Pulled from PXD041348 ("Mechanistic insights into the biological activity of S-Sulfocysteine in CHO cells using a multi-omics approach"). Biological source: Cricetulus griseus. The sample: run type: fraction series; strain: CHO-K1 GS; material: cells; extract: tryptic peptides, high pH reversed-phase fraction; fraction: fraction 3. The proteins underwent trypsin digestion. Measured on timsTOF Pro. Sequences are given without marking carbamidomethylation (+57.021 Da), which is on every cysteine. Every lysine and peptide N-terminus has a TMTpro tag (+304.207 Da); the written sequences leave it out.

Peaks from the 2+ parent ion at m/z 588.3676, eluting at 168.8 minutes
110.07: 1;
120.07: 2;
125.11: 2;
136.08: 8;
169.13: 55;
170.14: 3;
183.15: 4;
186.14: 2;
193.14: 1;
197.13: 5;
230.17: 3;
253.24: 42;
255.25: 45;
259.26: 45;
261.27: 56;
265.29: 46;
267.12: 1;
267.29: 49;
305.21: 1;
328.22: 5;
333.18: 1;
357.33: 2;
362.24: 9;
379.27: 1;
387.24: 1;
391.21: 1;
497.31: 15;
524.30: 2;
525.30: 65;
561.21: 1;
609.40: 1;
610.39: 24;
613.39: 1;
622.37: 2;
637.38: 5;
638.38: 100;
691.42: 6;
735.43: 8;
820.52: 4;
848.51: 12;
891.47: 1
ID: GYIPIPVI
Conf.: 45%
Also possible: GYIPIPVL (45%)
These differ only by I and L, which have the same mass.
Precursor neutral mass: 1174.721 Da
Peak labels (best match):
- imm(Y), 136.08
- y3, 328.22
- b1, 362.24
- a2, 497.31
- b2, 525.30
- a3, 610.39
- b3, 638.38
- b4, 735.43
- a5, 820.52
- b5, 848.51